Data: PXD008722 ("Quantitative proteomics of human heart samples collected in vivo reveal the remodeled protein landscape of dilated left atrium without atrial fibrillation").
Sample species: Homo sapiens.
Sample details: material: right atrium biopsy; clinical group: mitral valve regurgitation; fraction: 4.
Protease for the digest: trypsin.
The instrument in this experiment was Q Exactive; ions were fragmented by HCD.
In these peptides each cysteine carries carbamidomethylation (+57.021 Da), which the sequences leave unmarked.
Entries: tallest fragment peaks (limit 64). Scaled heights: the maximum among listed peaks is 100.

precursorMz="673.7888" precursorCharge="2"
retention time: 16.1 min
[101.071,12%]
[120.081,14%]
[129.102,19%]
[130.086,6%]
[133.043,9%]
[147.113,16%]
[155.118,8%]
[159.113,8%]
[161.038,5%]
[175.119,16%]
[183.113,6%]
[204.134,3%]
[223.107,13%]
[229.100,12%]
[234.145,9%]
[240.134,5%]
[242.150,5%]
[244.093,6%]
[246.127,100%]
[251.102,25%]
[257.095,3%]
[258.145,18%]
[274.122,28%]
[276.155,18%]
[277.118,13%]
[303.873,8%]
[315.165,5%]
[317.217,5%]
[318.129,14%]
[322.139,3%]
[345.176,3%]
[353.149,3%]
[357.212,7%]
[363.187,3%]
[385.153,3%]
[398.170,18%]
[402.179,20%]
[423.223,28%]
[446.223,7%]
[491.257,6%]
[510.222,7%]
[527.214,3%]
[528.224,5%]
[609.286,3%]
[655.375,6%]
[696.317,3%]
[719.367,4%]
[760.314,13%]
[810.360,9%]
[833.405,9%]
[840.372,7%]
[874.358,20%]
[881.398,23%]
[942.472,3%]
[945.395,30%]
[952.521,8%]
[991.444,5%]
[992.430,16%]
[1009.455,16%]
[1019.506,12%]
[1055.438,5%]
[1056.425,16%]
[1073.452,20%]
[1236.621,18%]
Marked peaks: 147.11 y1; 234.15 y2; 363.19 y3; 510.22 y4; 760.31 y6; 874.36 y7; 945.40 y8; 1073.45 y9; 274.12 b2; 402.18 b3; 129.10 y1-H2O; 130.09 y1-NH3; 345.18 y3-H2O; 446.22 y4-CH4SO; 609.29 y5-CH4SO; 696.32 y6-CH4SO; 810.36 y7-CH4SO; 881.40 y8-CH4SO; 1009.46 y9-CH4SO; 1055.44 y9-H2O; 1056.43 y9-NH3; 528.22 y9-H2O(2+); 385.15 b3-NH3; 133.04 a1; 246.13 a2; 223.11 SY-CO internal; 242.15 LQ internal; 251.10 SY internal; 101.07 imm. Q
Rank 1: CLQANSYM(+15.99)ESK - firm, 99%
PTMs: oxidation on M8
Elemental formula: C54H87N15O21S2
Error: -0.9 ppm
Backbone bonds with an ion: 8 of 10
Protein match: Cx9C motif-containing protein 4 (CMC4, P56277)
Precursor neutral mass: 1345.563 Da
Order taken from the database: C1-L2, S6-Y7